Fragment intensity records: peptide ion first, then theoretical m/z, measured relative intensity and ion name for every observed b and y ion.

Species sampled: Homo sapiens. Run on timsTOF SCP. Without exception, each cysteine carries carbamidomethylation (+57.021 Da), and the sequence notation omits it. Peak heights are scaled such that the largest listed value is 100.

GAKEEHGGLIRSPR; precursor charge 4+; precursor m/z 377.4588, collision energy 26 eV
272.172	42	y2
359.204	23	y3
371.240	51	y6 2+
383.678	38	b8 2+
386.203	31	b4
399.751	46	y7 2+
428.262	100	y8 2+
440.220	31	b9 2+
496.791	52	y9 2+
515.305	26	y4
561.312	54	y10 2+
618.328	48	b12 2+
625.834	39	y11 2+
709.326	27	b7
741.473	4	y6
798.494	21	y7
855.516	31	y8

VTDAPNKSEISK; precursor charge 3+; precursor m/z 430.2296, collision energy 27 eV
234.145	33	y2
316.150	23	b3
346.203	43	y6 2+
347.229	39	y3
363.693	49	b7 2+
451.751	100	y8 2+
476.271	26	y4
487.269	63	y9 2+
528.272	23	b10 2+
544.783	33	y10 2+
563.304	54	y5
595.307	51	y11 2+
598.283	18	b6
691.398	36	y6
726.378	22	b7
805.441	22	y7
902.494	47	y8
942.453	23	b9
973.531	12	y9

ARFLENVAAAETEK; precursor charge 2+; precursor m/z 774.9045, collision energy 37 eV
506.246	54	y4
577.283	82	y5
617.341	36	b5
648.320	100	y6
719.357	32	y7
830.452	33	b7
932.468	24	y9
1043.563	34	b10
1172.606	27	b11

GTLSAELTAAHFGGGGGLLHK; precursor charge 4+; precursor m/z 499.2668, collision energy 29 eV
359.193	67	b4
430.230	70	b5
611.328	64	y13 2+
657.328	59	b14 2+
661.852	94	y14 2+
718.394	43	y15 2+
795.447	100	y9
942.516	52	y10

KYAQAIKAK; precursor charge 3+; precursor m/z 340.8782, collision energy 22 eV
346.245	71	y3
446.766	100	y8 2+
459.329	37	y4
491.261	12	b4
562.298	44	b5
729.462	25	y7

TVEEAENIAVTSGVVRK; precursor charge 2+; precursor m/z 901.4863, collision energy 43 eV
303.214	73	y2
330.166	98	b3
459.209	49	b4
501.351	43	y4
530.246	89	b5
558.372	35	y5
645.404	55	y6
659.288	71	b6
746.452	100	y7
773.331	66	b7
845.520	29	y8
886.415	57	b8
916.557	66	y9
957.452	61	b9
1029.641	75	y10
1056.521	49	b10
1143.684	38	y11
1343.764	25	y13